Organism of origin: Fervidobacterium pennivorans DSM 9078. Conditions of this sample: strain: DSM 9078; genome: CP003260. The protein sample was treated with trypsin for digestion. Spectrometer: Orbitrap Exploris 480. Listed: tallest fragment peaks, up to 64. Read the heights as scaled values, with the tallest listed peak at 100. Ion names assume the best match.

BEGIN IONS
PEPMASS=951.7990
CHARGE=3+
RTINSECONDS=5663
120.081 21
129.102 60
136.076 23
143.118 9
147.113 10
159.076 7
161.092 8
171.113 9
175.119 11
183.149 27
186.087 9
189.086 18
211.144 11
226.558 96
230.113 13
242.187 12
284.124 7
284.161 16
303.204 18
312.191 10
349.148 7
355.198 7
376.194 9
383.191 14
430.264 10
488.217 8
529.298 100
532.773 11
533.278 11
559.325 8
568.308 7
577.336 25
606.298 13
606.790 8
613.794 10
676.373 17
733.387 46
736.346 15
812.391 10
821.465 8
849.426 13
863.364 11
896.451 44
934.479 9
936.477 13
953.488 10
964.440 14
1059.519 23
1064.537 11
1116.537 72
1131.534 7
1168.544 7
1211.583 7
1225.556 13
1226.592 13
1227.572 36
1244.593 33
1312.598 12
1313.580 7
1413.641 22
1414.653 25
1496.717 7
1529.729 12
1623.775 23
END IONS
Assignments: y1 +K at 147.113, y3 +GV at 303.204, y5 +PE at 529.298, y6 +F at 676.373, y7 +G at 733.387, y8 +Y at 896.451, y9 +Y at 1059.519, y10 +G at 1116.537, y11 +Q at 1244.593, y14 +DGI at 1529.729, b2 +TS at 189.086, b4 +IK at 430.264, b5 +F at 577.336, b7 +PF at 821.465, b8 +D at 936.477, b9 +Q at 1064.537, b9²⁺ at 532.773, b10 +M[+15.9949] at 1211.583, b10²⁺ at 606.298, b13 +LDG at 1496.717, y1-H2O at 129.102, y11-H2O at 1226.592, y11-NH3 at 1227.572, y11-H2O²⁺ at 613.794, b3-H2O at 284.161, b5-H2O at 559.325, a2 at 161.092, internal-GI-CO at 143.118, internal-GI at 171.113, internal-QG at 186.087, internal-IK at 242.187, internal-PEG at 284.124, internal-PEGV at 383.191, internal-PFDQ at 488.217, imm. F at 120.081, imm. Y at 136.076, b9²⁺+i at 533.278
Peptide matches: {"TSIKFPFDQM[+15.9949]LDGIQGYYGFPEGVK": "firm"}
Modifications: oxidation on M10; Elemental formula: C133H193N29O39S; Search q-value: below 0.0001; Protein: ABC-type dipeptide transport system, periplasmic component (Ferpe_1462, H9UDD8); Location: 577-601; Species: Fervidobacterium pennivorans; Order not fixed by the main ion series: T1-S2, I3-K4, P6-F7, D12-G13, P21-E22, G23-V24